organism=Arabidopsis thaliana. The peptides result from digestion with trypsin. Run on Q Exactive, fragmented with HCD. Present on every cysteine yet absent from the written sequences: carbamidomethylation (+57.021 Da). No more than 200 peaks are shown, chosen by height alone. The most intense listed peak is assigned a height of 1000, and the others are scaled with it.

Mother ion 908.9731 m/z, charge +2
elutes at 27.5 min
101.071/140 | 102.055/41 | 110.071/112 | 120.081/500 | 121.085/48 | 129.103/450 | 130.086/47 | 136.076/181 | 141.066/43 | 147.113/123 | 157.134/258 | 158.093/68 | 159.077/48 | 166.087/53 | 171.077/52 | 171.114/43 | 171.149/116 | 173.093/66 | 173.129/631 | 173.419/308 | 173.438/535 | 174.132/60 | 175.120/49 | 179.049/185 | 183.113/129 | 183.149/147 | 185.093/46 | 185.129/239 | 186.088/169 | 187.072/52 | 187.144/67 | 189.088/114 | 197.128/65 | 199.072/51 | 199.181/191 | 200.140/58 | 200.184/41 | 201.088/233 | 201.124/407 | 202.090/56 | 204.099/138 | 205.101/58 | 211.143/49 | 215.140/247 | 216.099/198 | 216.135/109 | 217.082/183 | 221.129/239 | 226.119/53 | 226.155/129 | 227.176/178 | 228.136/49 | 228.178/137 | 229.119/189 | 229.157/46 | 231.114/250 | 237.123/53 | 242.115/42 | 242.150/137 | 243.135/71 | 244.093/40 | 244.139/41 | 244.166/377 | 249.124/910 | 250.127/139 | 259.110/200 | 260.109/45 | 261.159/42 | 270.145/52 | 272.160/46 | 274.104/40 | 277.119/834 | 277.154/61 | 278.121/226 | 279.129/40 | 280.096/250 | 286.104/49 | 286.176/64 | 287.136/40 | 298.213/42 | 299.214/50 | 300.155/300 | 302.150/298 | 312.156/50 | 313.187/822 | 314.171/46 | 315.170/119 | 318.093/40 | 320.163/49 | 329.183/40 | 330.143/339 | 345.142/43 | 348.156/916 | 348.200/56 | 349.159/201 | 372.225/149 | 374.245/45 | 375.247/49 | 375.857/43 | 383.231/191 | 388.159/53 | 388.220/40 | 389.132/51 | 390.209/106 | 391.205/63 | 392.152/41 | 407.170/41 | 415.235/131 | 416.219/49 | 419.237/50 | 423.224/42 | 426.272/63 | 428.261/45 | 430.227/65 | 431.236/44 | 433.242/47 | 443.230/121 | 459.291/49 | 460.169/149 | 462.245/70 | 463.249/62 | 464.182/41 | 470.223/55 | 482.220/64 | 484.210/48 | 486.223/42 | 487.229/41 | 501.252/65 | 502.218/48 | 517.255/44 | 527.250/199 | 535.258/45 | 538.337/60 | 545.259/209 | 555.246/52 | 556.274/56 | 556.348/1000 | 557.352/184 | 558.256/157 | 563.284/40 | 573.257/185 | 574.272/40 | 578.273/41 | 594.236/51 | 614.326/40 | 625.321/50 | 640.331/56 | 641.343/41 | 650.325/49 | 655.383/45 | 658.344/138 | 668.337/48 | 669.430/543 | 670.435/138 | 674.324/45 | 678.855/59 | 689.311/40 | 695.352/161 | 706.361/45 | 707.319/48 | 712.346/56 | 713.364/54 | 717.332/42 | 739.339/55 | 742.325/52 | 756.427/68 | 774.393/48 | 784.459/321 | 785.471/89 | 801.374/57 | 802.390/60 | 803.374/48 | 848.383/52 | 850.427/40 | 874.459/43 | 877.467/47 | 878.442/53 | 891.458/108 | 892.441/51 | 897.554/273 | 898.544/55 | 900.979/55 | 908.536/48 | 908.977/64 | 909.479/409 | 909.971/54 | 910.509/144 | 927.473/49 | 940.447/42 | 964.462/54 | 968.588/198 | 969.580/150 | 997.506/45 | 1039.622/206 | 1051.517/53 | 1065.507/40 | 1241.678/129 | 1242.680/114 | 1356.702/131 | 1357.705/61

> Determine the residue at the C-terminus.
K, lysine.

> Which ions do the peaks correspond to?
147.113 -> y1 +K; 244.166 -> y2 +P; 459.291 -> y4 +SK; 556.348 -> y5 +P; 669.430 -> y6 +L; 784.459 -> y7 +D; 968.588 -> y9 +AL; 1039.622 -> y10 +A; 1241.678 -> y12 +SD; 1356.702 -> y13 +D; 678.855 -> y13++; 277.119 -> b2 +EF; 348.156 -> b3 +A; 129.103 -> y1-H2O; 130.086 -> y1-NH3; 226.155 -> y2-H2O; 538.337 -> y5-H2O; 259.110 -> b2-H2O; 330.143 -> b3-H2O; 443.230 -> b4-H2O; 558.256 -> b5-H2O; 102.055 -> a1; 249.124 -> a2; 320.163 -> a3; 908.977 -> p++; 274.104 -> internal SDA; 300.155 -> internal AID; 313.187 -> internal PSK; 318.093 -> internal DSD; 345.142 -> internal SDAA; 389.132 -> internal DSDA; 426.272 -> internal LPSK; 120.081 -> Imm-F; 121.085 -> Imm-F isotope; 250.127 -> a2 isotope; 278.121 -> b2 isotope; 349.159 -> b3 isotope; 557.352 -> y5 isotope; 670.435 -> y6 isotope; 1242.680 -> y12 isotope; 1357.705 -> y13 isotope

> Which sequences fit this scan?
EFAIDSDAALDLPSKPK
Confidence: 0.99

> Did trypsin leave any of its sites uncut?
There are none.